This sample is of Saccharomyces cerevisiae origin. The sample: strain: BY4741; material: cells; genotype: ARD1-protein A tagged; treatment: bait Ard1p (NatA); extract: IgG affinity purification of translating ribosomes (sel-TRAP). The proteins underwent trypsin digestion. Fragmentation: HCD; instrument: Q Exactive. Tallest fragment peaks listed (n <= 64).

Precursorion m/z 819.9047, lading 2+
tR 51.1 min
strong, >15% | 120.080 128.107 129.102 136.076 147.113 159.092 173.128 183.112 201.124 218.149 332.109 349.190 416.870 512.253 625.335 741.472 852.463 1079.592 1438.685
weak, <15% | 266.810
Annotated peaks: 147.113 y1 +K | 218.149 y2 +A | 349.190 y3 +M | 512.253 y4 +Y | 625.335 y5 +I | 852.463 y7 +NL | 1079.592 y9 +NI | 1438.685 y12 +DDE | 201.124 b2 +VT | 129.102 y1-H2O | 183.112 b2-H2O | 173.128 a2 | 332.109 internal-TDD | 136.076 imm. Y
Best hit: VTDDENINLIYMAK
Certainty: firm
Theoretical neutral mass: 1637.7971 Da
Explained intensity: 85%
Bond coverage: 8 of 13
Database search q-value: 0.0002
Protein: GTPase-activating protein BEM2/IPL2 (BEM2, P39960)
Organism: Saccharomyces cerevisiae
Measured neutral mass: 1637.795 Da
Residues the ladder does not order: V1-T2, D3-E5, N6-I7, N8-L9